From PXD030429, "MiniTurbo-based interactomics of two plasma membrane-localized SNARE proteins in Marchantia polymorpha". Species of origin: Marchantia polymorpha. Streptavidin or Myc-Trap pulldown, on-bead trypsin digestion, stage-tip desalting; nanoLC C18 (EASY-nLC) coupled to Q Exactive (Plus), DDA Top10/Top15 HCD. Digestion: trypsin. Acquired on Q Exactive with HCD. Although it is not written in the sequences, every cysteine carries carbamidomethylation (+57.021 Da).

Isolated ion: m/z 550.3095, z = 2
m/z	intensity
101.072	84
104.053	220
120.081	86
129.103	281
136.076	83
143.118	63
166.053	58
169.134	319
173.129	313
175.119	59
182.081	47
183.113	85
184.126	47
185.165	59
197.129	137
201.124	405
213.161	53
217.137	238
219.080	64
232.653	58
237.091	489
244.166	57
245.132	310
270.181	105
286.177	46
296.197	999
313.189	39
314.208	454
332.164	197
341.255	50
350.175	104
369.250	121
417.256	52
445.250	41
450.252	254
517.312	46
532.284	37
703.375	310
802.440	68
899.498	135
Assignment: TVPVGEATLGR
Confidence: 99%
Not ruled out: none close
Molecular formula: C47H82N14O16
Error: +1.0 ppm
Intensity explained: 42%
From protein: ATP synthase subunit beta, chloroplastic (atpB, P06284)
Protein positions: 97-107
Taxon: Marchantia polymorpha
Neutral mass: 1098.604 Da
Ion assignments: a2 at 173.129 | y1 at 175.119 | b2-18 at 183.113 | b2 at 201.124 | a3 at 270.181 | internal ATL at 286.177 | internal VPV at 296.197 | y9^2 at 450.252 | y5 at 517.312 | y7 at 703.375 | y8 at 802.440 | y9 at 899.498